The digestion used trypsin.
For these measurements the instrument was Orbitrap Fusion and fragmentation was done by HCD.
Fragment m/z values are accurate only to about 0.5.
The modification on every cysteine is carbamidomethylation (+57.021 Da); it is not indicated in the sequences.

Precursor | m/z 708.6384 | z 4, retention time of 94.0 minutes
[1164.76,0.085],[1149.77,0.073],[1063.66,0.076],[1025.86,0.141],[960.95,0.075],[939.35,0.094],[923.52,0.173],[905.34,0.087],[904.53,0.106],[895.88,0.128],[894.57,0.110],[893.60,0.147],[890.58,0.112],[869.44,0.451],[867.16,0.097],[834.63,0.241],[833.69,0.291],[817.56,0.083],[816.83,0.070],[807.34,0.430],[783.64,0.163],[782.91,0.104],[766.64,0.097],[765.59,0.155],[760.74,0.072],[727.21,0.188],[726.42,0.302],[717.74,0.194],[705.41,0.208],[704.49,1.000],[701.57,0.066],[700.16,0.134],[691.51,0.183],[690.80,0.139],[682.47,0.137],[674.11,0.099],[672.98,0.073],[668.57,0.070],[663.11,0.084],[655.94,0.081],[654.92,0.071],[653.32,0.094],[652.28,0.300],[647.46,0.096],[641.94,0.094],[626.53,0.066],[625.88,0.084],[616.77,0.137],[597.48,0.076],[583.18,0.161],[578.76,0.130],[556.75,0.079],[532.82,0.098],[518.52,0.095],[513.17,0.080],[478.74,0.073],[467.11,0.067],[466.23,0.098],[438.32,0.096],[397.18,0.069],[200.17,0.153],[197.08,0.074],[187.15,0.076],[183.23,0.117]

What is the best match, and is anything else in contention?
1) QVADLREQILTLASETGLQIGEYRK: 98%

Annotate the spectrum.
| m/z | ion |
|---|---|
| 200.17 | a2 |
| 397.18 | b4-NH3 |
| 466.23 | y3 |
| 583.18 | y10 2+ |
| 647.46 | y11 2+ |
| 652.28 | y5 |
| 653.32 | y5 13C |
| 690.80 | y12 2+ or b12 2+ |
| 704.49 | precursor-H2O 4+ |
| 726.42 | y13 2+ or b13 2+ |
| 765.59 | y6 |
| 766.64 | y6 13C |
| 782.91 | y14 2+ |
| 833.69 | y15 2+ |
| 893.60 | y7 |
| 904.53 | b17-H2O 2+ |
| 923.52 | b8-NH3 |
| 1063.66 | y9 |
| 1149.77 | b10-NH3 |
| 1164.76 | y10 |

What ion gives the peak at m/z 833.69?
What appears at m/z 833.69 is y15 2+, namely the last 15 residues (TLASETGLQIGEYRK), charge 2+.

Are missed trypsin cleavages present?
2, C-terminal to R6 and R24.

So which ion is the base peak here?
m/z 704.49 is labelled precursor-H2O 4+, which refers to the whole peptide after loss of water.